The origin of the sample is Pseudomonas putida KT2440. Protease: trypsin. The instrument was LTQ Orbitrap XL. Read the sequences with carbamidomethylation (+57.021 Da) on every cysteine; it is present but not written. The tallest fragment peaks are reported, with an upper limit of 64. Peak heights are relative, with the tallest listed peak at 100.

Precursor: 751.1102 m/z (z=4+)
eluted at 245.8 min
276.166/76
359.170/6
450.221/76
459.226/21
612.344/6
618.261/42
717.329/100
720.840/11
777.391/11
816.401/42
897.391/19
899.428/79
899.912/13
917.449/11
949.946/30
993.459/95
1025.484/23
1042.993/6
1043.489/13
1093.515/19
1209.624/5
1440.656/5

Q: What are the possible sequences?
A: {"HHVDEVVTVSTDEICAAIKDIYDDTR": "99%"}

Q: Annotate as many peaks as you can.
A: y(2) at 276.166 | y(7) at 897.391 | y(8) at 1025.484 | y(10) at 1209.624 | y(12) at 1440.656 | y(12)^2 at 720.840 | y(13)^2 at 777.391 | y(15)^2 at 899.428 | y(16)^2 at 949.946 | y(17)^2 at 993.459 | y(18)^2 at 1042.993 | y(19)^2 at 1093.515 | b(5) at 618.261 | b(6) at 717.329 | b(6)^2 at 359.170 | b(7) at 816.401 | b(8) at 917.449 | b(8)^2 at 459.226 | b(8)-H2O^2 at 450.221 | y(18)^2+i at 1043.489

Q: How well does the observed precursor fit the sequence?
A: The deviation from the calculated m/z of 751.1106 is -0.6 ppm.

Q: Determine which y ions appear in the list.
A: y2, y7, y8, y10, y12, y13, y15, y16, y17, y18 and y19.

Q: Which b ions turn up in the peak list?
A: b5, b6, b7 and b8.